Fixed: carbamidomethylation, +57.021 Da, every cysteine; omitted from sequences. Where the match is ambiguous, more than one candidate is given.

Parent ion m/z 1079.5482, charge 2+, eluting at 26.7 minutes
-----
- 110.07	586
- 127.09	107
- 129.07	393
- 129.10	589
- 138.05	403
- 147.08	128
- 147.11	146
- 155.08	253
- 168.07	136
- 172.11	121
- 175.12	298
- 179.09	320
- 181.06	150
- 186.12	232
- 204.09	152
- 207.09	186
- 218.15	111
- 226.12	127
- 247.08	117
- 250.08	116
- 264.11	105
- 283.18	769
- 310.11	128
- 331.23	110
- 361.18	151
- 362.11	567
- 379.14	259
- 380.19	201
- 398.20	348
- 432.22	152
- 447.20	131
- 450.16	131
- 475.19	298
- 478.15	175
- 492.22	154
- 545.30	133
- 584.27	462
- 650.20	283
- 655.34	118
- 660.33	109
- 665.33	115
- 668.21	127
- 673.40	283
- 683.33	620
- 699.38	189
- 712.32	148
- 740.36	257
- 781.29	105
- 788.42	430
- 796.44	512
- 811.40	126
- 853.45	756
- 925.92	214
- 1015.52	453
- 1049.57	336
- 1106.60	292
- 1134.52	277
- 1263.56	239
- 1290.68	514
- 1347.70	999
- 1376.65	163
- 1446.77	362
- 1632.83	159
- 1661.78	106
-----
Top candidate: GAPGKDGEVGPSGPVGPPGLAGER - 0.99
Mods: none
Chemical formula: C92H148N28O32
Monoisotopic mass: 2157.0814 Da
Precursor error: +0.2 ppm
Intensity explained: 45%
Bond coverage: 15 of 23
Protein: Collagen alpha-2(V) chain (COL5A2, P05997)
Measured neutral mass: 2157.082 Da
Residues whose order the peaks leave open: G1-A2, G4-D6, G7-E8, P11-S12, P14-V15, P18-G19, G22-E23
Ions assigned: y15 = 1347.70, int(PGK) = 283.18, y9 = 853.45, y14 = 1290.68, y8 = 796.44, int(PGKDGE) = 584.27, y22(2+) = 1015.52, b2 = 129.07, y16 = 1446.77, int(PGKD) = 398.20, y11 = 1049.57, y1 = 175.12, y12 = 1106.60, y7 = 699.38, y18 = 1632.83, y4 = 432.22, y3 = 361.18, b8 = 712.32, y5 = 545.30, b3 = 226.12, b9 = 811.40

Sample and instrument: The sample derives from Homo sapiens. Proteome profiling of primary human endothelial cells and fibroblasts stimulated with interleukin 1-beta, fractionated into secreted, cytoplasmic and nuclear proteins, to define cell type-specific inflammatory signatures. This dataset holds the secreted proteins (supernatant) of untreated dermal fibroblasts, in three biological replicates, each injected twice. Sample details: strain: normal human dermal fibroblasts (primary); material: cell culture supernatant (secreted proteins); treatment: untreated control; method: label-free DDA, Q Exactive. Digestion enzyme: trypsin. Ion dissociation was performed by HCD.